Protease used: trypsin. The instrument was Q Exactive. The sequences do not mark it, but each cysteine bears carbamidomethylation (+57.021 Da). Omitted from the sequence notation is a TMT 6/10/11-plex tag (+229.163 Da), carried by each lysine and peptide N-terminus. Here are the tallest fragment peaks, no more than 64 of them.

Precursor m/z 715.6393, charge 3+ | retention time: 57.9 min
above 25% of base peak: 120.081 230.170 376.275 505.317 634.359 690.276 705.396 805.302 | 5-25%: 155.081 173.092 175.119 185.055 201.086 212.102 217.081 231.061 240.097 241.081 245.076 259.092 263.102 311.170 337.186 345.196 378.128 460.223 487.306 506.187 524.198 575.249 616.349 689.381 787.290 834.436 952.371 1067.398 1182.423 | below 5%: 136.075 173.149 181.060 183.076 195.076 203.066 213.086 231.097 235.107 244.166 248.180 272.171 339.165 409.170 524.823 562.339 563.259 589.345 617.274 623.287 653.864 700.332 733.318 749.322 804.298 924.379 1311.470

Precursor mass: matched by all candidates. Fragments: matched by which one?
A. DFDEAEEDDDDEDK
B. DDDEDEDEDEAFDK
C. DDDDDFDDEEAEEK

C
Tally of matched b and y ions: 2 for A, 4 for B and 14 for C.

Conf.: 99%
Annotated peaks:
120.081,imm. F
173.092,EA-CO internal
183.076,EA-H2O internal
201.086,EA internal
203.066,DD-CO internal
217.081,DE-CO internal
230.170,whole tag
231.061,DD internal
231.097,EE-CO internal
235.107,DF-CO internal
241.081,EE-H2O internal
245.076,DE internal
259.092,EE internal
263.102,DF internal
345.196,b1
376.275,y1
378.128,DDF internal
460.223,b2
487.306,y2-H2O
505.317,y2
575.249,b3
616.349,y3-H2O
634.359,y3
690.276,b4
705.396,y4
787.290,b5-H2O
805.302,b5
834.436,y5
924.379,a6
952.371,b6
1067.398,b7
1182.423,b8
1311.470,b9